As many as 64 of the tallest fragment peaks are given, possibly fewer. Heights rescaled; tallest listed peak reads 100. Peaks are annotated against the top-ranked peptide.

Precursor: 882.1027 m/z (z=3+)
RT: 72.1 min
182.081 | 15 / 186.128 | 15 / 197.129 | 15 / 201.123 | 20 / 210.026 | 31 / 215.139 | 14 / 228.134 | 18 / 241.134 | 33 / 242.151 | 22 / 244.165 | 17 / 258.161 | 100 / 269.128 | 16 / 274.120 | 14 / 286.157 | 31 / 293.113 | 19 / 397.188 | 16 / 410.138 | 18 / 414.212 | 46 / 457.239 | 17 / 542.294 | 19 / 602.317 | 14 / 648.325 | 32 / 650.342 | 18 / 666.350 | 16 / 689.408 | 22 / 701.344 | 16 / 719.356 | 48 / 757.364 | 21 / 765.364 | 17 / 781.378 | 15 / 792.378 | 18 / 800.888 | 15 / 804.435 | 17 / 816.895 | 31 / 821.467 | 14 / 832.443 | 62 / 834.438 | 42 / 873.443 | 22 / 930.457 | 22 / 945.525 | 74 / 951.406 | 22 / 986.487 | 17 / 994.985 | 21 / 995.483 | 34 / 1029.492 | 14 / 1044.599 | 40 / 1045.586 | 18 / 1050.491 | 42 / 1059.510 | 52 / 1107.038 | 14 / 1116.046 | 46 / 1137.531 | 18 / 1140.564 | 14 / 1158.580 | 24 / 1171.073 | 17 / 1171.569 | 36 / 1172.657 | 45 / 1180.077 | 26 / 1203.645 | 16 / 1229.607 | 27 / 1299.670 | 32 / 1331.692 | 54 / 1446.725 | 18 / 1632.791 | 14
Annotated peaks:
457.239  y4
804.435  y7
1203.645  y10
602.317  y10 2+
1331.692  y12
666.350  y12 2+
1446.725  y13
1632.791  y15
816.895  y15 2+
873.443  y16 2+
930.457  y17 2+
994.985  y18 2+
1059.510  y19 2+
1116.046  y20 2+
1180.077  y21 2+
1229.607  y22 2+
286.157  b2
414.212  b3
215.139  y2-H2O
1050.491  y19-H2O 2+
1107.038  y20-H2O 2+
1171.073  y21-H2O 2+
1171.569  y21-NH3 2+
397.188  b3-NH3
995.483  b8-NH3
1029.492  b18-NH3 2+
258.161  a2
201.123  internal-LS
228.134  internal-VQ
242.151  internal-QL
Top candidate: WVQLEENLGEN(deam)GAWGRPHLSHLT
Est. probability: 0.99
PTMs: deamidation on N11; Theoretical neutral mass: 2643.2830 Da; Precursor error: +1.2 ppm; Backbone bonds with an ion: 13 of 22; Protein match: Band 3 anion transport protein (SLC4A1, P02730); Protein positions: 81-103; Observed mass: 2643.286 Da

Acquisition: The sample was taken from Homo sapiens. For these spectra the fragmentation method was HCD.